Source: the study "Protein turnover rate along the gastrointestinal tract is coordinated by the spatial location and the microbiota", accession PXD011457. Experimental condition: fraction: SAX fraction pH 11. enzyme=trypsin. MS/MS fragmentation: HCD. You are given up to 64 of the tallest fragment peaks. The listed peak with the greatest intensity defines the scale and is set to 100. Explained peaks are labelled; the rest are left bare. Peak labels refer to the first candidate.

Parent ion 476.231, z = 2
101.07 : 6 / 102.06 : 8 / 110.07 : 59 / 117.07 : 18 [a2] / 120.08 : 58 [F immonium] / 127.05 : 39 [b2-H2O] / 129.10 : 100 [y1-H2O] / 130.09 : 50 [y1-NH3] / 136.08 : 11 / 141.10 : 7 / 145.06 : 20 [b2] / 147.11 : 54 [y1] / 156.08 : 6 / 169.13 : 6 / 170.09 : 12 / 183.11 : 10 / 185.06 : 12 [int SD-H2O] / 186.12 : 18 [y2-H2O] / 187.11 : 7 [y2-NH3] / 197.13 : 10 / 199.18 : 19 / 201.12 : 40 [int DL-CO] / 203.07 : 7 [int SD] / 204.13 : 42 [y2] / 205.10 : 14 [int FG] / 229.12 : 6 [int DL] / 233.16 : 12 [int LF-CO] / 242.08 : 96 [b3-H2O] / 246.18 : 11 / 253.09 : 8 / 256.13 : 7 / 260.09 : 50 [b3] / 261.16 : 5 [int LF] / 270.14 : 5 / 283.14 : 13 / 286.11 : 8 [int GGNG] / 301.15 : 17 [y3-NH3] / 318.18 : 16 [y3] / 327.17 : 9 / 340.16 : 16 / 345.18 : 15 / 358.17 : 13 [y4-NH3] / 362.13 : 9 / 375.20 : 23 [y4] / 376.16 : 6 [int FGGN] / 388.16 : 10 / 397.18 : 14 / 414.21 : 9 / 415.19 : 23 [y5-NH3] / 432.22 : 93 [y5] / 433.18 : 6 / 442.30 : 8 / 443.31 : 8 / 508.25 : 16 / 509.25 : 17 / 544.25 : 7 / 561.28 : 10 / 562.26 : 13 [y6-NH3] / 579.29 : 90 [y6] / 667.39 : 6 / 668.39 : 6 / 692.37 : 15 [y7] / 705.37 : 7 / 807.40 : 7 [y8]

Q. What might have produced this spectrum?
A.
  GSDLFGGNGK	0.99